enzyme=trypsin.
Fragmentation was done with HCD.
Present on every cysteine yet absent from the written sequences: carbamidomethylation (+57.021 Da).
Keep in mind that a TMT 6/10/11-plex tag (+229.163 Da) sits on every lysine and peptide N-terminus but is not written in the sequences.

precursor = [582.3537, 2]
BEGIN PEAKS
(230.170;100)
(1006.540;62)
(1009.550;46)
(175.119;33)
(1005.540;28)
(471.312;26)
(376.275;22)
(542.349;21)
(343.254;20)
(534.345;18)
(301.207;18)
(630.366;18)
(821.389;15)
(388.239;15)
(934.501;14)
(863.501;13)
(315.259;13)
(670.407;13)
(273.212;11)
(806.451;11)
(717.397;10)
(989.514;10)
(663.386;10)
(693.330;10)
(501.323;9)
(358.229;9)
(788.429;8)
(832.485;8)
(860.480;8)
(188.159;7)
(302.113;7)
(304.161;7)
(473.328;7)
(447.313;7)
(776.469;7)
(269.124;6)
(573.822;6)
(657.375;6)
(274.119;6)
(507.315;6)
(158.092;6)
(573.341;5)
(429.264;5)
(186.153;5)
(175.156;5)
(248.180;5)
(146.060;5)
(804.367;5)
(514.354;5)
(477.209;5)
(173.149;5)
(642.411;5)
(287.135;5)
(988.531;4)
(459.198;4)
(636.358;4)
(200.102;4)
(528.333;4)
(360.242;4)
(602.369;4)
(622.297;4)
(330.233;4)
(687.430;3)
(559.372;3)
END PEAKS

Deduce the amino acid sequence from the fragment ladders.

For the precursor at m/z 582.3537 in charge state 2+, the neutral mass is 1162.693 Da.

y ladder, read from the C-terminal end, beginning with water plus a proton (19.018):
y1 376.275: +357.257 = K(+229.16)
y2 447.313: +71.038 = A
y3 534.345: +87.032 = S
y4 663.386: +129.041 = E
y5 776.469: +113.083 = L/I
y6 863.501: +87.032 = S
From the last y ion up to MH+: 300.20 = A with the terminal +229.16

For the b series, read from the N-terminus and start from a proton (1.007):
b1 301.207: +300.200 = A with the terminal +229.16
b2 388.239: +87.032 = S
b3 501.323: +113.084 = L/I
b4 630.366: +129.043 = E
b5 717.397: +87.031 = S
b6 788.429: +71.032 = A
What is left from the last b ion to MH+ less water: 357.26 = K(+229.16)

Sequence matched: ASLESAK (theoretical mass 1162.696 Da). Caveat: nothing in these steps tells L from I.

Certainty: confident, 99%
Annotation: tag ion = 230.170; a1 = 273.212; b1 = 301.207; a2 = 360.242; y1 = 376.275; b2 = 388.239; y2 = 447.313; a3 = 473.328; b3 = 501.323; y3 = 534.345; a4 = 602.369; b4 = 630.366; y4 = 663.386; b5 = 717.397; y5 = 776.469; b6 = 788.429; y6 = 863.501